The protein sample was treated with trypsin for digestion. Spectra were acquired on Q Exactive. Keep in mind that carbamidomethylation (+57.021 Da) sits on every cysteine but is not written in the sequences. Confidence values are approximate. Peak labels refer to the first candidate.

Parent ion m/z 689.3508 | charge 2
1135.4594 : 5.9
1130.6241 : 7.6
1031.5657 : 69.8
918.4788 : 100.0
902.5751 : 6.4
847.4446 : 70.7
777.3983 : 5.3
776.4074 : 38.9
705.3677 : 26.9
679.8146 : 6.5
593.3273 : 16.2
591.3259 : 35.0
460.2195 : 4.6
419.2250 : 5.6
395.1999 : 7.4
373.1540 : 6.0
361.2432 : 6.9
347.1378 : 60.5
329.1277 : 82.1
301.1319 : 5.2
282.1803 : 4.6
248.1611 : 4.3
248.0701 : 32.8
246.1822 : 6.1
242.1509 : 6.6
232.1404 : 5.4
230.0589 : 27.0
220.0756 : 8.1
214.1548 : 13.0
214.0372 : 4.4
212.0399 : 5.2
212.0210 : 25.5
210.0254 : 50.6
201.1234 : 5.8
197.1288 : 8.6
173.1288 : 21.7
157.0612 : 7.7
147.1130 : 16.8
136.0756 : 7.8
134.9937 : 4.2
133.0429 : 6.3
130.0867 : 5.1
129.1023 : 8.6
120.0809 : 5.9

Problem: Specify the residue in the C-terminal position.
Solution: Arginine (R)

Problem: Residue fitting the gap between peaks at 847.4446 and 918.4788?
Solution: A gap of 71.0342 fits alanine (A), residue mass 71.0371.

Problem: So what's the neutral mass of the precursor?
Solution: With 1.00728 as the proton mass, (m/z − 1.00728) × 2 = 1376.687 Da.

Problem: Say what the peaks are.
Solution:
* 133.0429 = a(1)
* 136.0756 = Imm-Y
* 197.1288 = internal PV
* 220.0756 = a(2)
* 230.0589 = b(2)-18
* 232.1404 = y(2)
* 248.0701 = b(2)
* 329.1277 = b(3)-18
* 347.1378 = b(3)
* 395.1999 = y(3)
* 460.2195 = b(4)
* 591.3259 = y(5)
* 705.3677 = y(6)
* 776.4074 = y(7)
* 847.4446 = y(8)
* 918.4788 = y(9)
* 1031.5657 = y(10)
* 1130.6241 = y(11)

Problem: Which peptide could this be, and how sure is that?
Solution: CSVLAAANPVYGR [confident]